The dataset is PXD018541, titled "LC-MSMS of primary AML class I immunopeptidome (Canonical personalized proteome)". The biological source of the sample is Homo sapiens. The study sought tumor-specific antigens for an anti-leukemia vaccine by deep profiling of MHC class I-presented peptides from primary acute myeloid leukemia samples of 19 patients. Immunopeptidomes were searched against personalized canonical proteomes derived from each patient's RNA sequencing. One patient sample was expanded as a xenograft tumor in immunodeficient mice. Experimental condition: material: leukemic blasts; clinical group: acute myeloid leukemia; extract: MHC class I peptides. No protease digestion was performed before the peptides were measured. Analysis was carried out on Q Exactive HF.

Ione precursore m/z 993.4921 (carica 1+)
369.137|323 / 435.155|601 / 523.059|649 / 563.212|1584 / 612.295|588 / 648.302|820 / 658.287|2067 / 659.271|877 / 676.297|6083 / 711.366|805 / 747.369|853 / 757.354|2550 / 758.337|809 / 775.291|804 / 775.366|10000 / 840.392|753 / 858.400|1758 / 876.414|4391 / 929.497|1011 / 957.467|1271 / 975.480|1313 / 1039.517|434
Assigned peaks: [(435.16, "b4"), (563.21, "b5 +Q"), (676.30, "b6 +I"), (775.37, "b7 +V"), (876.41, "b8 +T"), (612.30, "b6-64"), (658.29, "b6-18"), (659.27, "b6-17"), (711.37, "b7-64"), (757.35, "b7-18"), (758.34, "b7-17"), (858.40, "b8-18"), (648.30, "a6"), (747.37, "a7"), (929.50, "precursor-64"), (975.48, "precursor-18")]
Best hit: TM[+15.9949]ADQIVTV
Assignment confidence: secure, 99%
Mods: oxidation on M2; Molecular formula: C41H72N10O16S; Theoretical neutral mass: 992.4848 Da; Precursor mass error: -0.0 ppm; Protein match: Syntaxin-binding protein 3 (STXBP3, O00186); Taxon: Homo sapiens; Observed mass: 992.485 Da; Order not shown by the fragments: T1-D4